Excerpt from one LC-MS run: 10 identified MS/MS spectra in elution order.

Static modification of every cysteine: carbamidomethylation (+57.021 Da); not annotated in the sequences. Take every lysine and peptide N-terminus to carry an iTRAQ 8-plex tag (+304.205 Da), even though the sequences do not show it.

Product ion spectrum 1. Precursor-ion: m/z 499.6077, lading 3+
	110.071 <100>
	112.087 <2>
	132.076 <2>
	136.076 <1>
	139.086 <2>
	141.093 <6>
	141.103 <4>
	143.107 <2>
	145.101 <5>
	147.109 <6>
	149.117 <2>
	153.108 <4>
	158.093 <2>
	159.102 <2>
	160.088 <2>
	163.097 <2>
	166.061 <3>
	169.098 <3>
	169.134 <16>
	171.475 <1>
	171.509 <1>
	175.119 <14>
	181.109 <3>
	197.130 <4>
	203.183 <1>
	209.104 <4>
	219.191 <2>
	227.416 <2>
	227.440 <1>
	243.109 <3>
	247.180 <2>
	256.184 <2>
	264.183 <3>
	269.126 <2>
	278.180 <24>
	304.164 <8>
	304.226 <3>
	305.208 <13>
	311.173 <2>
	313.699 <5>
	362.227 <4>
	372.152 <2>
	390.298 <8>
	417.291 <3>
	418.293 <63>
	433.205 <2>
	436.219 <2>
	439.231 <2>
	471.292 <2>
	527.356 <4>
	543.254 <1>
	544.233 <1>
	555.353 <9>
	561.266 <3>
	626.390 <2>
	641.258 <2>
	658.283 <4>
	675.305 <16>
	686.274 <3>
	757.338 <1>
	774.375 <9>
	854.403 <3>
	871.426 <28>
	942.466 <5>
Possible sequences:
* IHAPVNQEER [firm, 99%]
Matched peaks:
y1: 175.119
y2: 304.164
y3: 433.205
y4: 561.266
y5: 675.305
y6: 774.375
y7: 871.426
y7²⁺: 436.219
y8: 942.466
b1: 418.293
b2: 555.353
b2²⁺: 278.180
b3: 626.390
b3²⁺: 313.699
b4²⁺: 362.227
y1-NH3: 158.093
y4-H2O: 543.254
y4-NH3: 544.233
y5-NH3: 658.283
y6-NH3: 757.338
y7-NH3: 854.403
a1: 390.298
a2: 527.356
int. AP-CO: 141.103
int. AP: 169.098
int. PV-CO: 169.134
int. HA-CO: 181.109
int. PV: 197.130
int. HA: 209.104
int. NQ: 243.109
int. PVN: 311.173
int. NQE: 372.152
int. PVNQ: 439.231
H immonium: 110.071
R-NH3 immonium: 112.087

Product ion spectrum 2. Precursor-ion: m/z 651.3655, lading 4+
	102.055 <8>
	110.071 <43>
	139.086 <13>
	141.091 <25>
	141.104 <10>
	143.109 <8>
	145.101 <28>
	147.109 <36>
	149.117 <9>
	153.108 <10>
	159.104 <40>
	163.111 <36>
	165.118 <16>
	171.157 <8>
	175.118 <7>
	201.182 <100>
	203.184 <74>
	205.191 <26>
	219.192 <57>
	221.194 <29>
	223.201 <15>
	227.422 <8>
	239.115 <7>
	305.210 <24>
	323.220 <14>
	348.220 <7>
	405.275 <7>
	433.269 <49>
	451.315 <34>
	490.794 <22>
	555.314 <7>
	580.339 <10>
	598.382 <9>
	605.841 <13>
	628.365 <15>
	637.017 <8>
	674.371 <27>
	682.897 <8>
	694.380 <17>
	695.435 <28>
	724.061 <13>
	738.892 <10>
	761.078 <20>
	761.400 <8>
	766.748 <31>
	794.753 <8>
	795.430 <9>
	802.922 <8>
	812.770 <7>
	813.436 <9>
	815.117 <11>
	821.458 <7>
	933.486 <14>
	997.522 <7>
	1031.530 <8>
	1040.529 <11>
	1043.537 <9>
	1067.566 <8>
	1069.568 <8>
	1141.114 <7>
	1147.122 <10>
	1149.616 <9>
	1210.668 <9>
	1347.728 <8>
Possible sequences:
* QFNKEHTEERPFK [firm, 99%]
Matched peaks:
y1: 451.315
y2: 598.382
y3: 695.435
y3²⁺: 348.220
y5²⁺: 490.794
y6²⁺: 555.314
y7: 1210.668
y7²⁺: 605.841
y8: 1347.728
y8²⁺: 674.371
y9²⁺: 738.892
y12³⁺: 724.061
b1: 433.269
b2: 580.339
b3: 694.380
b5²⁺: 628.365
b8-H2O²⁺: 802.922
b12-H2O²⁺: 1067.566
a1: 405.275
E immonium: 102.055
H immonium: 110.071
whole tag: 305.210

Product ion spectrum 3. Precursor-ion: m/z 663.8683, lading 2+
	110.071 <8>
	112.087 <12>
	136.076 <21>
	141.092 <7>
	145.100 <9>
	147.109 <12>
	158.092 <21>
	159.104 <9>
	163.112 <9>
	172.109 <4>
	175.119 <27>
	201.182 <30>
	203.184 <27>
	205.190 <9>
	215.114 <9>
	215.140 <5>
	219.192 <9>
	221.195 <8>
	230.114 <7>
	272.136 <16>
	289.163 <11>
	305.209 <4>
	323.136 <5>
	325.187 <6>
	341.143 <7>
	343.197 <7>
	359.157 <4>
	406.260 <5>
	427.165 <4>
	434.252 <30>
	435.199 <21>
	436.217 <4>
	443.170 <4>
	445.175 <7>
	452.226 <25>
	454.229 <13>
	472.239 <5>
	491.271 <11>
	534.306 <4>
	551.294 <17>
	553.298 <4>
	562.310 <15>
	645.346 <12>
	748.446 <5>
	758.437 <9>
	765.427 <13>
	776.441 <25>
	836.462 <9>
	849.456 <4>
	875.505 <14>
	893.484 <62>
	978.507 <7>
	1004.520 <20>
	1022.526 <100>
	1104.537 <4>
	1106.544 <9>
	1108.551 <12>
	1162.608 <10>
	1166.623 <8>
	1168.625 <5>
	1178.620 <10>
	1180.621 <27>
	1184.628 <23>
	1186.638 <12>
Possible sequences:
* EGATLVYGGR [firm, 99%]
Matched peaks:
y1: 175.119
y3: 289.163
y4: 452.226
y5: 551.294
y7: 765.427
y8: 836.462
y9: 893.484
b1: 434.252
b2: 491.271
b3: 562.310
b5: 776.441
b6: 875.505
y1-NH3: 158.092
y2-NH3: 215.114
y3-NH3: 272.136
y4-NH3: 435.199
b4-H2O: 645.346
b5-H2O: 758.437
a1: 406.260
a5: 748.446
int. TL: 215.140
int. GAT: 230.114
int. GATL: 343.197
R-NH3 immonium: 112.087
Y immonium: 136.076

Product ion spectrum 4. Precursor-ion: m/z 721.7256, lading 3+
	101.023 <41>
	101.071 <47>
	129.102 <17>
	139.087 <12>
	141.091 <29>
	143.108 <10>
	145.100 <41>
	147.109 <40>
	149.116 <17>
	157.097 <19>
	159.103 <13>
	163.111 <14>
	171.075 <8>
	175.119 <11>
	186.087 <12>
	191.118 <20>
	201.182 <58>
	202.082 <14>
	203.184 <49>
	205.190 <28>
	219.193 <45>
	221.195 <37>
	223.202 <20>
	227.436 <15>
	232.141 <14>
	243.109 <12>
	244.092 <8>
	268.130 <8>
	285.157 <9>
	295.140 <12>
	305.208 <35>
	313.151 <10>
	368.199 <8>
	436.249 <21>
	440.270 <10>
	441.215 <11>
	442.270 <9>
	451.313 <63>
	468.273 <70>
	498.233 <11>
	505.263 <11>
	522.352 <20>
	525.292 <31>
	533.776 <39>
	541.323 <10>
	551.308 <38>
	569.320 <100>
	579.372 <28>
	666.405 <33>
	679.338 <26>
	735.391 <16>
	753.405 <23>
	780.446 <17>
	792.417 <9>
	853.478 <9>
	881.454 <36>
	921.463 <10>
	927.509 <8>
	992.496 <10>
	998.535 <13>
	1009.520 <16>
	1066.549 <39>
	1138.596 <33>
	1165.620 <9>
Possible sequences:
* YTPSQQGVAFNSGAK [firm, 99%]
Matched peaks:
y1: 451.313
y2: 522.352
y3: 579.372
y4: 666.405
y5: 780.446
y6: 927.509
b1: 468.273
b2: 569.320
b4: 753.405
b5: 881.454
b6: 1009.520
b7: 1066.549
b2-H2O: 551.308
b4-H2O: 735.391
b6-NH3: 992.496
a2: 541.323
int. PSQ-H2O: 295.140
int. PSQ: 313.151
Q immonium: 101.071

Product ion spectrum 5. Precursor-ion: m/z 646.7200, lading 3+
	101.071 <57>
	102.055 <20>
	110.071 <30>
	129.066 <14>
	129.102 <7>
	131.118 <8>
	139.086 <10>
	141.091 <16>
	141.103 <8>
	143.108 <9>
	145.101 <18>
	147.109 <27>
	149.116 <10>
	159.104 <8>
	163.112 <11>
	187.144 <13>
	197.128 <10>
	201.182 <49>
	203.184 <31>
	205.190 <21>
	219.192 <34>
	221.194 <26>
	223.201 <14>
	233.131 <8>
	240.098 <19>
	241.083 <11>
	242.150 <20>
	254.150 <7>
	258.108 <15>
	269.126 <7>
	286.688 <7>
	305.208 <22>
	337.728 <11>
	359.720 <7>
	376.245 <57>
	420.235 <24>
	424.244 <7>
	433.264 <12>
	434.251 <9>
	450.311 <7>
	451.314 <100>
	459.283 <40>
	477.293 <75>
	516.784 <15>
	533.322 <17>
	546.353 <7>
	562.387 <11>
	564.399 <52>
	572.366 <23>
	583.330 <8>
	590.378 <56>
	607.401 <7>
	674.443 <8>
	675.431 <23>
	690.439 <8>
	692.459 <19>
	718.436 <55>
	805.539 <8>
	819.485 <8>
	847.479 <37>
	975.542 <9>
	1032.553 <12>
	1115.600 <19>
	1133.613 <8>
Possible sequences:
* ATIQEQGTLQIK [firm, 99%]
Matched peaks:
y1: 451.314
y2: 564.399
y3: 692.459
y4: 805.539
b1: 376.245
b2: 477.293
b3: 590.378
b4: 718.436
b5: 847.479
b6: 975.542
b7: 1032.553
b8: 1133.613
y3-H2O: 674.443
y3-NH3: 675.431
b2-H2O: 459.283
b3-H2O: 572.366
b8-H2O: 1115.600
a3: 562.387
a4: 690.439
a5: 819.485
int. QE-H2O: 240.098
int. IQ: 242.150
int. QE: 258.108
Q immonium: 101.071
E immonium: 102.055
whole tag: 305.208

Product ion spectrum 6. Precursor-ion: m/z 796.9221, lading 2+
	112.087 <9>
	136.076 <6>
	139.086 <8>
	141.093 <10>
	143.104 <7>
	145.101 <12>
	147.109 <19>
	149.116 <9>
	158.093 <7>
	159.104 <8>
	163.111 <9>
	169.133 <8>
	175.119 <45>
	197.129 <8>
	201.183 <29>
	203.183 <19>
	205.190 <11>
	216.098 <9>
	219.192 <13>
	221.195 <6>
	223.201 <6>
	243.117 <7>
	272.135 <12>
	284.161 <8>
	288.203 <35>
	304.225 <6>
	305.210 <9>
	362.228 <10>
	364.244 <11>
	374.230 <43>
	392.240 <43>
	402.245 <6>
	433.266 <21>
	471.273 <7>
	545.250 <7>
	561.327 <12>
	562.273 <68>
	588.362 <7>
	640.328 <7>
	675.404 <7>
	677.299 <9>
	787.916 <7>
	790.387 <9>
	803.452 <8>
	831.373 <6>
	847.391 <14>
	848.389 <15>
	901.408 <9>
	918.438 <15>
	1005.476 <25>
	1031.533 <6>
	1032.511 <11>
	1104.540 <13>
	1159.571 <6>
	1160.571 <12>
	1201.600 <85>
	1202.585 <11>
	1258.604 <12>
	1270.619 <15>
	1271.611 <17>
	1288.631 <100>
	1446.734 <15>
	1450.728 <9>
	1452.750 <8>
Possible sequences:
* SPVSQLDCLNR [firm, 99%]
Matched peaks:
y1: 175.119
y3: 402.245
y4: 562.273
y5: 677.299
y6: 790.387
y7: 918.438
y8: 1005.476
y9: 1104.540
y10: 1201.600
b1: 392.240
b3: 588.362
b4: 675.404
b5: 803.452
y1-NH3: 158.093
y2-NH3: 272.135
y4-NH3: 545.250
y7-NH3: 901.408
a1: 364.244
parent-H2O²⁺: 787.916
int. PVS: 284.161
int. PVSQLD: 640.328
R-NH3 immonium: 112.087
whole tag: 305.210

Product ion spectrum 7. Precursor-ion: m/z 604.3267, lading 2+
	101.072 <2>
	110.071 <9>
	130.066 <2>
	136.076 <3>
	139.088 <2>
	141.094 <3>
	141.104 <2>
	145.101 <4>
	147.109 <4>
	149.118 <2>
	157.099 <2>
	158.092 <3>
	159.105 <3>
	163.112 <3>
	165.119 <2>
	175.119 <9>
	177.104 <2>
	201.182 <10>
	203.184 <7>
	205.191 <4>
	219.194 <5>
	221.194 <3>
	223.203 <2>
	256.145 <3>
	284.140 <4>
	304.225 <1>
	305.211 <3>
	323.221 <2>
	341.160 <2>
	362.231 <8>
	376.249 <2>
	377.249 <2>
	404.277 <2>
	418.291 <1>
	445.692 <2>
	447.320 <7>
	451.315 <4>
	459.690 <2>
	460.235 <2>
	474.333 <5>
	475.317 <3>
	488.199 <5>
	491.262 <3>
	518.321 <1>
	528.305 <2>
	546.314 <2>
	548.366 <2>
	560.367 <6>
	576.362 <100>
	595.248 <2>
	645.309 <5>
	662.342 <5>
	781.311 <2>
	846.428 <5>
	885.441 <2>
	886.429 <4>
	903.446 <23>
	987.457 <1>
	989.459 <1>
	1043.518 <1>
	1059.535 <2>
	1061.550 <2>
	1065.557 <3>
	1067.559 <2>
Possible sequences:
* GPSPWGFR [good, 90%]
Matched peaks:
y1: 175.119
y5: 662.342
y7: 846.428
b1: 362.231
b3: 546.314
y1-NH3: 158.092
y5-NH3: 645.309
b3-H2O: 528.305
a3: 518.321
whole tag: 305.211

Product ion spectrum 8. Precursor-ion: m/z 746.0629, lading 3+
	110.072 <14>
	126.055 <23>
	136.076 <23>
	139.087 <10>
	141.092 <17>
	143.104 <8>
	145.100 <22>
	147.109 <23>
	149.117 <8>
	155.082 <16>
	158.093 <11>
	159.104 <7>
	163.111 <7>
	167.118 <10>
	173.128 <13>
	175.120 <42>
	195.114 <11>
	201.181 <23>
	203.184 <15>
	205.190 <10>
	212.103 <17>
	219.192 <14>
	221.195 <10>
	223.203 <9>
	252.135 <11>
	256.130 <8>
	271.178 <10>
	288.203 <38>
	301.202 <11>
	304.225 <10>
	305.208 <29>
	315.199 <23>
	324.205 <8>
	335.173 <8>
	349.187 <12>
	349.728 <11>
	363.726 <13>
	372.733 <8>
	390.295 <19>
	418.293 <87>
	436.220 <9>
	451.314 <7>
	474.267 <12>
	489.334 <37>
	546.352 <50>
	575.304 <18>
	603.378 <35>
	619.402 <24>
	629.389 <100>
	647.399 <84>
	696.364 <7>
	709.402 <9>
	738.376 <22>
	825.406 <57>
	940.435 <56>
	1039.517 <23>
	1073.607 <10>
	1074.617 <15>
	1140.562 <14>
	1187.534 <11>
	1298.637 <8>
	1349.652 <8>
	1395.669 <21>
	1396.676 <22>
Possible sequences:
* LAGTPPPGTTVDSYTGEIR [firm, 99%]
Matched peaks:
y1: 175.120
y2: 288.203
y4: 474.267
y5: 575.304
y6: 738.376
y7: 825.406
y8: 940.435
y9: 1039.517
y10: 1140.562
y12: 1298.637
y13: 1395.669
b1: 418.293
b2: 489.334
b3: 546.352
b4: 647.399
y1-NH3: 158.093
y2-NH3: 271.178
b4-H2O: 629.389
a1: 390.295
int. PG: 155.082
int. PP-CO: 167.118
int. PP: 195.114
int. PPG: 252.135
int. GTP: 256.130
int. PPPG: 349.187
Y immonium: 136.076
y13+i: 1396.676

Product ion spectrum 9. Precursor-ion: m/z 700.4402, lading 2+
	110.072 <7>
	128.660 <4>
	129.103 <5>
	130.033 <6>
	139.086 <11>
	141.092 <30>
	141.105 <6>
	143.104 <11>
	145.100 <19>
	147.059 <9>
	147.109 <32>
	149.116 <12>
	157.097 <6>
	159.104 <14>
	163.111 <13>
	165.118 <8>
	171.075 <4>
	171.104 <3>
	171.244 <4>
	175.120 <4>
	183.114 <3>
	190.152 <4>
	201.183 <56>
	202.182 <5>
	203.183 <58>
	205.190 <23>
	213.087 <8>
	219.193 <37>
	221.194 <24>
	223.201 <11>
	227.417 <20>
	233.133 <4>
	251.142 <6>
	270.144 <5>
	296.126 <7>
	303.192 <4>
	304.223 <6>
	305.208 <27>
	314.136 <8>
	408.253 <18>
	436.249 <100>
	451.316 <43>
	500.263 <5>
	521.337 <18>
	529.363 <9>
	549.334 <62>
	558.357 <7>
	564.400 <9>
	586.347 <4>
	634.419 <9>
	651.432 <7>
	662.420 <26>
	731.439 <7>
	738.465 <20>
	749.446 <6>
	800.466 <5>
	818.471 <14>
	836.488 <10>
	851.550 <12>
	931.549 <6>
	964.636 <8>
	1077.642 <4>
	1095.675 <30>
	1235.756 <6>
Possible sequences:
* MLISSIK [firm, 99%]
Matched peaks:
y1: 451.316
y2: 564.400
y3: 651.432
y4: 738.465
y5: 851.550
y6: 964.636
b1: 436.249
b2: 549.334
b3: 662.420
b4: 749.446
b5: 836.488
b4-H2O: 731.439
b5-H2O: 818.471
b6-H2O: 931.549
a1: 408.253
a2: 521.337
a3: 634.419

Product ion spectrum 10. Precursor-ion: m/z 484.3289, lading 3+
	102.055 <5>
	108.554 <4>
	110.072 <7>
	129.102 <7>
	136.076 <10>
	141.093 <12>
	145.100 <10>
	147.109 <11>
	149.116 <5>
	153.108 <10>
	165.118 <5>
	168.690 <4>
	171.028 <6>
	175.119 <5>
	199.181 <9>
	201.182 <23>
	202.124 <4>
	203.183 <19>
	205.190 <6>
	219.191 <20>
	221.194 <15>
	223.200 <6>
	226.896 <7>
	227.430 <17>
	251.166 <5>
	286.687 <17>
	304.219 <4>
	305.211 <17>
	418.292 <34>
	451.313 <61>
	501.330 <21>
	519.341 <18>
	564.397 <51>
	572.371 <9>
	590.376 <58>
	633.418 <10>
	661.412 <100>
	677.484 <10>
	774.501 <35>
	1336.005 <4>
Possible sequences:
* LTAALILK [firm, 99%]
Matched peaks:
y1: 451.313
y2: 564.397
y3: 677.484
b1: 418.292
b2: 519.341
b3: 590.376
b4: 661.412
b5: 774.501
b2-H2O: 501.330
b3-H2O: 572.371
a4: 633.418
whole tag: 305.211

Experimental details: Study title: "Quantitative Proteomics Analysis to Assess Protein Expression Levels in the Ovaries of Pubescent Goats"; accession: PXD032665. Organism of origin: Capra hircus. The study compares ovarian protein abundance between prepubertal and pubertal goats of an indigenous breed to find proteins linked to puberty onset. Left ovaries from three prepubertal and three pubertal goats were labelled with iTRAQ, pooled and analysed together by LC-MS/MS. Ovarian proteins extracted, trypsin digested, iTRAQ labelled and pooled; Easy-nLC 1200 C18 nano-LC (60 min gradient) coupled to Orbitrap Exploris 480, nano-ESI positive, data-dependent acquisition with HCD. Proteolytic enzyme: trypsin.